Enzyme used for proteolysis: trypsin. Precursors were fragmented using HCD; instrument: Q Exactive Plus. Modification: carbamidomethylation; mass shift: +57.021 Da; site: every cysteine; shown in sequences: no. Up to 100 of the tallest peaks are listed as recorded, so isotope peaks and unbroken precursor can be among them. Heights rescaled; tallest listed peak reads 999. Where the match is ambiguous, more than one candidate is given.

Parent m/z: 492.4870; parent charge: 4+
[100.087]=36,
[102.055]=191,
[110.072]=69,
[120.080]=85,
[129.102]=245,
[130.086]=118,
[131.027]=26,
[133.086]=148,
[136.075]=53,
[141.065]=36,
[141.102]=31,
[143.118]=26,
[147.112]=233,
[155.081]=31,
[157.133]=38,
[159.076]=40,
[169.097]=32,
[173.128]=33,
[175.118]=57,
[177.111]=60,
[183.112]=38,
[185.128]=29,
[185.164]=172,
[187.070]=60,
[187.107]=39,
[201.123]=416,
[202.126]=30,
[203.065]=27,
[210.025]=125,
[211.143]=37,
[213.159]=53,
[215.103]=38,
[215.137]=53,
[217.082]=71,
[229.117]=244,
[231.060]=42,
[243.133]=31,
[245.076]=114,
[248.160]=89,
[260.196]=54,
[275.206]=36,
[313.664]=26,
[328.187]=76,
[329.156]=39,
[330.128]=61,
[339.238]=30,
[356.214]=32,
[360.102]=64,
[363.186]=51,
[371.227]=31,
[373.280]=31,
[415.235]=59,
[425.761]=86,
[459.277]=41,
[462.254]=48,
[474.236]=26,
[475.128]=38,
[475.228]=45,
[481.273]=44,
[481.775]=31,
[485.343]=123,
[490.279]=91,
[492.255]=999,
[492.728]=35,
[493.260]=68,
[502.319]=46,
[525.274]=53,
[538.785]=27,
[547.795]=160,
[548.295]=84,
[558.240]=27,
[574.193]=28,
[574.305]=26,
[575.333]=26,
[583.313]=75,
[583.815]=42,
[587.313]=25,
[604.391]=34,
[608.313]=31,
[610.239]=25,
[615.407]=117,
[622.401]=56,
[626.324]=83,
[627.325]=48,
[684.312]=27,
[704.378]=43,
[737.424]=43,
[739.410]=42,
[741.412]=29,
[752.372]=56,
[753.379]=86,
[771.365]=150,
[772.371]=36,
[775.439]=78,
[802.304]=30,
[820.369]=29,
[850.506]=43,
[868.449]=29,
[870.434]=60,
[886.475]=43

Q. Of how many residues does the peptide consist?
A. Its length is 17 residues.

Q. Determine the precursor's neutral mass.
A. 1965.919 Da; that is (m/z − 1.00728) times 4.

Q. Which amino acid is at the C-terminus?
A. It is lysine (K).

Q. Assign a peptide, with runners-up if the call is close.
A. DLVDDEDADELDHPLKK
Probability: 99%
Other candidates: none in contention

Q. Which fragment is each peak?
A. 102.055 -> immonium E, 110.072 -> immonium H, 129.102 -> y1-H2O, 130.086 -> y1-NH3, 147.112 -> y1, 201.123 -> a2, 202.126 -> a2 M+1, 229.117 -> b2, 275.206 -> y2, 328.187 -> b3, 330.128 -> int. VDD, 339.238 -> int. PLK, 360.102 -> int. DDE, 425.761 -> y7++, 475.128 -> int. DDED, 481.273 -> y8-H2O++, 481.775 -> y8-H2O++ M+1, 485.343 -> y4, 490.279 -> y8++, 538.785 -> y9-H2O++, 547.795 -> y9++, 548.295 -> y9++ M+1, 558.240 -> b5, 574.305 -> y10-H2O++, 583.313 -> y10++, 583.815 -> y10++ M+1, 622.401 -> y5, 737.424 -> y6, 802.304 -> b7, 820.369 -> y14++, 850.506 -> y7